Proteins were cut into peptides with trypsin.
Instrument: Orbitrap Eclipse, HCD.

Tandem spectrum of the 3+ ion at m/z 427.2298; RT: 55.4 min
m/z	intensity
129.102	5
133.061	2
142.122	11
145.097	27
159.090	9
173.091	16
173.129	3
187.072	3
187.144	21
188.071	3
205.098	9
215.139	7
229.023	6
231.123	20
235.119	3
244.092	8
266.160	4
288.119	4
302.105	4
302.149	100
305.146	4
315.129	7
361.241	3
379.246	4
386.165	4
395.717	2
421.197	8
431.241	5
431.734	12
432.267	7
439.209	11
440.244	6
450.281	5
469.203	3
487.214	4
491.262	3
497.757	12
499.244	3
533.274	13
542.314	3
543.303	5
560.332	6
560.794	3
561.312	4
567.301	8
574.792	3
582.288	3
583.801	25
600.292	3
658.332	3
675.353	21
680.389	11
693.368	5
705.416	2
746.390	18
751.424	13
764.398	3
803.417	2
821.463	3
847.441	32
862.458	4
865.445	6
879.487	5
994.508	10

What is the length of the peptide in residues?
Its length is 11 residues.

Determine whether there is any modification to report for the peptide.
No, there is none to report.

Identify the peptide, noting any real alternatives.
#1 ITADQALKHPW | 99%

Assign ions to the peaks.
205.098 [y1]; 302.149 [y2]; 439.209 [y3]; 567.301 [y4]; 680.389 [y5]; 751.424 [y6]; 879.487 [y7]; 440.244 [y7++]; 994.508 [y8]; 497.757 [y8++]; 533.274 [y9++]; 583.801 [y10++]; 215.139 [b2]; 600.292 [b6]; 421.197 [y3-H2O]; 862.458 [y7-NH3]; 431.734 [y7-NH3++]; 574.792 [y10-H2O++]; 582.288 [b6-H2O]; 187.144 [a2]; 145.097 [internal TA-CO]; 173.091 [internal TA]; 187.072 [internal AD]; 235.119 [internal HP]; 244.092 [internal DQ]; 266.160 [internal KH]; 288.119 [internal TAD]; 315.129 [internal ADQ]; 379.246 [internal LKH]; 386.165 [internal ADQA]; 450.281 [internal ALKH]; 159.090 [immonium W]

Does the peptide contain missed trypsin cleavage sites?
Count: 1. Location: after K8.